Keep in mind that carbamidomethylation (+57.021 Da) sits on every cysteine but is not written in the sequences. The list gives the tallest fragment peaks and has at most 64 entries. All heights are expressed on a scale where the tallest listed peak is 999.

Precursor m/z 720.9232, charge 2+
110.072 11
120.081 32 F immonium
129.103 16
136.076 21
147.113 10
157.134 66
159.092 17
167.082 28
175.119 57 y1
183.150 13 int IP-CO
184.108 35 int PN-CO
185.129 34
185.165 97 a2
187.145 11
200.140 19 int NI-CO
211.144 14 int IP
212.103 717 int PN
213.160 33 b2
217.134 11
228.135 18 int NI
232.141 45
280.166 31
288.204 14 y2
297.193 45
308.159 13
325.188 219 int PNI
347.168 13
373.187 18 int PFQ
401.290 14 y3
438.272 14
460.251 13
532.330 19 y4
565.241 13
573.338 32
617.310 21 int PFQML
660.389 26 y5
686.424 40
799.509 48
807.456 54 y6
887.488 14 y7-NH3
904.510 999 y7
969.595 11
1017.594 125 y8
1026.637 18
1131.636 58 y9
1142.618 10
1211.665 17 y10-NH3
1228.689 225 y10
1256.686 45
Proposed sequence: LVPNIPFQMLLR
Certainty: firm, 99%
Calculated mass: 1439.8323 Da
Mass error: -0.3 ppm
Stretches of unproven order: L1-V2

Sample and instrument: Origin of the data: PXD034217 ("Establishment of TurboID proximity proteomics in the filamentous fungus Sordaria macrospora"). Taxon: Sordaria macrospora. Recorded for this sample: material: mycelium; medium: Sordaria Westergaard's medium with 50 nM biotin and 40 mg/L arginine; time: 4 days growth; treatment: biotin boost 10 µM, 30 min; extract: biotin affinity purification (Strep-Tactin). Enzyme: trypsin. Analysis was carried out on Q Exactive HF. Where isotope peaks gave a fragment's charge, it was converted to its singly charged m/z.